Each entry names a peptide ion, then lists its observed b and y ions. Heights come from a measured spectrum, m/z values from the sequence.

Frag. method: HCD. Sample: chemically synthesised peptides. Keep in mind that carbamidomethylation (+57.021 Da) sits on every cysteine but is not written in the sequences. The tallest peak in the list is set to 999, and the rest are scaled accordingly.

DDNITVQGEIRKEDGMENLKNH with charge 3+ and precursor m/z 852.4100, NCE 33
156.077 639 y1
231.061 430 b2
270.120 559 y2
345.104 999 b3
398.215 150 y3
458.188 140 b4
511.299 50 y4
559.236 120 b5
625.342 60 y5
658.304 20 b6
735.860 20 y12^2
754.384 30 y6
786.363 20 b7
792.402 70 y13^2
807.392 20 b14^2
856.923 10 y14^2
885.425 150 y7
942.446 110 y8
949.463 150 y16^2
998.997 140 y17^2
1022.966 10 b18^2
1049.521 340 y18^2
1057.473 20 y9
1106.063 40 y19^2
1200.577 10 b21^2

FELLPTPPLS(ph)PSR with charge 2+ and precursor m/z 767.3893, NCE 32
175.119 10 y1
277.118 999 b2
359.204 160 y3
390.202 789 b3
417.199 310 y7^2
503.286 50 b4
516.250 60 y9^2
572.792 20 y10^2
736.339 20 y6
833.392 300 y7
1031.492 539 y9
1144.576 30 y10
1257.660 10 y11

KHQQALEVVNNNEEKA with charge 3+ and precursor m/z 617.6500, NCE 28
218.150 140 y2
266.161 50 b2
297.161 100 b5^2
347.193 80 y3
352.664 20 y6^2
353.703 240 b6^2
394.220 40 b3
418.225 889 b7^2
459.220 140 y8^2
467.759 999 b8^2
476.235 50 y4
508.754 60 y9^2
517.293 250 b9^2
522.278 40 b4
573.275 20 y10^2
574.315 70 b10^2
590.278 100 y5
593.315 120 b5
629.817 10 y11^2
631.336 50 b11^2
704.321 220 y6
706.399 120 b6
752.879 60 b13^2
817.400 100 b14^2
818.364 799 y7
835.442 370 b7
861.924 10 y15^2
917.432 420 y8
934.510 300 b8
1016.501 150 y9
1033.579 70 b9
1145.543 90 y10

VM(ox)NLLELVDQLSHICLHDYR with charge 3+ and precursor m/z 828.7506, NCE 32
175.119 140 y1
247.111 579 b2
338.182 999 y2
361.154 589 b3
453.209 170 y3
474.238 320 b4
587.322 50 b5
590.268 190 y4
600.783 80 y9^2
703.352 90 y5
716.365 70 b6
721.354 70 y11^2
778.867 150 y12^2
828.402 260 y13^2
829.449 390 b7
863.383 280 y6
884.944 260 y14^2
949.465 460 y15^2
976.467 200 y7
1006.007 589 y16^2
1062.549 100 y17^2
1113.526 160 y8
1200.558 310 y9
1313.642 110 y10
1441.700 80 y11
1556.727 100 y12

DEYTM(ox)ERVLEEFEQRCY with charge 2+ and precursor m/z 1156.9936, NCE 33
182.081 73 y1
245.077 207 b2
342.112 268 y2
408.140 110 b3
498.213 97 y3
509.188 73 b4
626.271 999 y4
755.314 122 y5
764.864 512 y11^2
829.386 183 y12^2
902.383 353 y6
986.441 207 b15^2
1031.425 292 y7
1034.959 134 y15^2
1099.480 268 y16^2
1160.468 231 y8
1273.552 146 y9
1372.620 85 y10

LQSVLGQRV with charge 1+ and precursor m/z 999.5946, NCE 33
242.150 999 b2
274.187 230 y2
329.182 987 b3
402.246 115 y3
428.250 620 b4
459.267 344 y4
541.334 138 b5
572.352 172 y5
758.452 230 y7
882.516 930 b8

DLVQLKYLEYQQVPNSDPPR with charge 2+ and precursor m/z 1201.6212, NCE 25
369.224 999 y3
456.245 79 b4
569.329 79 b5
697.424 26 b6
782.379 394 y7
860.488 79 b7
881.448 79 y8
973.572 53 b8
974.002 26 y16^2
1009.506 53 y9
1038.031 26 y17^2
1102.614 53 b9
1137.565 53 y10
1144.108 53 y19^2
1300.628 79 y11
1393.736 26 b11
1429.671 79 y12
1521.795 26 b12
1542.755 105 y13
1620.863 184 b13
1705.818 131 y14
1833.913 26 y15

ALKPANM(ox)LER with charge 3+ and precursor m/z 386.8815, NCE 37
175.119 999 y1
185.128 144 b2
209.126 60 y3^2
304.162 590 y2
313.223 24 b3
410.276 12 b4
417.246 566 y3
423.711 108 y7^2
481.313 60 b5
487.758 24 y8^2
564.281 60 y4
595.356 60 b6
678.324 96 y5
749.361 156 y6
846.414 180 y7

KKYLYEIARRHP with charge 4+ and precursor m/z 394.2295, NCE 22
116.071 70 y1
129.102 40 b2^2
257.197 10 b2
267.176 30 b4^2
318.688 40 y5^2
347.858 110 y8^3
348.708 30 b5^2
375.230 370 y6^2
413.229 10 b6^2
420.261 20 b3
439.751 999 y7^2
441.263 20 b10^3
482.605 120 y11^3
486.949 50 b11^3
521.283 509 y8^2
533.345 20 b4
577.825 40 y9^2
659.357 20 y10^2